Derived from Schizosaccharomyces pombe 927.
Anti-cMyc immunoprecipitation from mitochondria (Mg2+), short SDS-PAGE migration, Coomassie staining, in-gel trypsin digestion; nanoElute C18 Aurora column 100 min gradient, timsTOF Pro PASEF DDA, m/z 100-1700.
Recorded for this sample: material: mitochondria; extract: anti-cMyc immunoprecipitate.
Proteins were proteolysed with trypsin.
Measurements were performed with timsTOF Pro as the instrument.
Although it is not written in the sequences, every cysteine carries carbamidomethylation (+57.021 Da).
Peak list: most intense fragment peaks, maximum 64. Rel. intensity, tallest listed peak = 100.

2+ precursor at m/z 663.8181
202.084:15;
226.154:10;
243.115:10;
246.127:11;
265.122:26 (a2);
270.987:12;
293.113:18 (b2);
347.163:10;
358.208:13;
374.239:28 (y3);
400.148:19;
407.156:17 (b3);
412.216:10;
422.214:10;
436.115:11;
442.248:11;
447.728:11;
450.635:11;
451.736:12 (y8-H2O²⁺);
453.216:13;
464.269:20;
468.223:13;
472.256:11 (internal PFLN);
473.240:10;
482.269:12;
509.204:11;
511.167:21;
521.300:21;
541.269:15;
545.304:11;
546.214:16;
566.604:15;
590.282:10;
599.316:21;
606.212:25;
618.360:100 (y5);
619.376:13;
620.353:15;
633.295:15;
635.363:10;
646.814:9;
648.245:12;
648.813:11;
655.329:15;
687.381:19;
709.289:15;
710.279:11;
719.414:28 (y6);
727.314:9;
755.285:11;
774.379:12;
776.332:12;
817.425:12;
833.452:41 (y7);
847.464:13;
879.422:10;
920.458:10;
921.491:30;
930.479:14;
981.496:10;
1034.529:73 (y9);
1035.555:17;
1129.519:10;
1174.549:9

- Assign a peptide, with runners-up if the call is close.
  YENSNTPFLNK
Certainty: high

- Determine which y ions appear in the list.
  y3, y5, y6, y7 and y9.

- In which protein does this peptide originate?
  Aspartyl aminopeptidase 1 (ape4, O36014), residues 356 to 366.